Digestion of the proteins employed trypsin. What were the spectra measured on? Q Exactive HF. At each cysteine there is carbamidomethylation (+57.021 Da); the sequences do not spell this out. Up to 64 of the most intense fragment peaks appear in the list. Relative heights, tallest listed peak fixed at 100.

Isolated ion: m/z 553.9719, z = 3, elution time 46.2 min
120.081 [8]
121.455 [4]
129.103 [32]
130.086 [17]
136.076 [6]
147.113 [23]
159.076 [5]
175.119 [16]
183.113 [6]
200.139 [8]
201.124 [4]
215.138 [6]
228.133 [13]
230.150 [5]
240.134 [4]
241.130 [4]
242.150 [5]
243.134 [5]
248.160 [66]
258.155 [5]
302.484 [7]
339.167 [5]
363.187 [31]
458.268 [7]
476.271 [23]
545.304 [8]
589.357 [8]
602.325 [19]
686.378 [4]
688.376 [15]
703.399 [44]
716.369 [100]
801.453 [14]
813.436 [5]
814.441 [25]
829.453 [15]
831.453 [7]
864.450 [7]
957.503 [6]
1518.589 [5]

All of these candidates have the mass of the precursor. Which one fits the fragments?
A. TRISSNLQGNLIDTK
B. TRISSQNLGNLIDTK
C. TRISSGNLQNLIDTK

Candidate C. For the b and y ions, the match counts are 10 for A, 10 for B and 14 for C.

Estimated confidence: secure
Ions assigned:
716.369 b(7)
248.160 y(2)
703.399 y(6)
129.103 y(1)-H2O
363.187 y(3)
147.113 y(1)
476.271 y(4)
602.325 b(6)
130.086 y(1)-NH3
829.453 b(8)
688.376 a(7)
801.453 a(8)
228.133 int NL
200.139 int NL-CO
589.357 y(5)
545.304 b(5)
831.453 y(7)
458.268 b(4)
957.503 b(9)
183.113 int IS-H2O
258.155 b(2)
230.150 y(2)-H2O
242.150 int LQ
686.378 y(6)-NH3
241.130 b(2)-NH3
201.124 int IS